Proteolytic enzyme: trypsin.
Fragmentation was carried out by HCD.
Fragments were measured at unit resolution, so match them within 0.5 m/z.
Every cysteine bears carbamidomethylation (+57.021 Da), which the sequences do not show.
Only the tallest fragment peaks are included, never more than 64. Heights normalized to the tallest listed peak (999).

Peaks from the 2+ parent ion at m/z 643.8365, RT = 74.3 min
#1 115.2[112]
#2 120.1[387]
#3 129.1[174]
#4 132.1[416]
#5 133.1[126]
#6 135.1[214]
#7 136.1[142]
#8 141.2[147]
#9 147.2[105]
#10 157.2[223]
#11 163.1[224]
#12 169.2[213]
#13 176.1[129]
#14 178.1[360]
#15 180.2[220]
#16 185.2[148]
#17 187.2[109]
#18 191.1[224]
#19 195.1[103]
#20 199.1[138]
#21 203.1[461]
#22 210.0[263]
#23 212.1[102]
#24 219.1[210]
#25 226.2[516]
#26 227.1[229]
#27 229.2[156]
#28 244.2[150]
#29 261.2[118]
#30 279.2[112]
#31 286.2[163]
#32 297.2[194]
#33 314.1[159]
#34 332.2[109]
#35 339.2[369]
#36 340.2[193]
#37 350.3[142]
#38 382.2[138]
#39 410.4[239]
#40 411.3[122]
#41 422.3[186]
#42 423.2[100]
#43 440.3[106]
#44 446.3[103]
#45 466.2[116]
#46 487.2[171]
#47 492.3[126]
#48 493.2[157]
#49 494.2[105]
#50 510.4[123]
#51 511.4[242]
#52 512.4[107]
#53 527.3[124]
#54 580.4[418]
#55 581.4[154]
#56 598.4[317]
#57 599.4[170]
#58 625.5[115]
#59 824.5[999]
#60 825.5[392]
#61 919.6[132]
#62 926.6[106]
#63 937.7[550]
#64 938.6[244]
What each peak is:
- y1, 132.1
- y2, 203.1
- y3, 350.3
- b2, 169.2
- b3, 297.2
- b4, 410.4
- b5, 511.4
- b6, 598.4
- b8, 824.5
- b9, 937.7
- y2-H2O, 185.2
- y3-H2O, 332.2
- b3-H2O, 279.2
- b5-H2O, 493.2
- b6-H2O, 580.4
- b9-H2O, 919.6
- a2, 141.2
- b5 iso1, 512.4
- b8 iso1, 825.5
- b9 iso1, 938.6
Best match: APQLTSPELM[Oxidation]AL (99%)
Precursor error: -0.3 ppm | Intensity explained: 43% | Observed mass: 1285.658 Da | Order taken from the database: A1-P2, P7-E8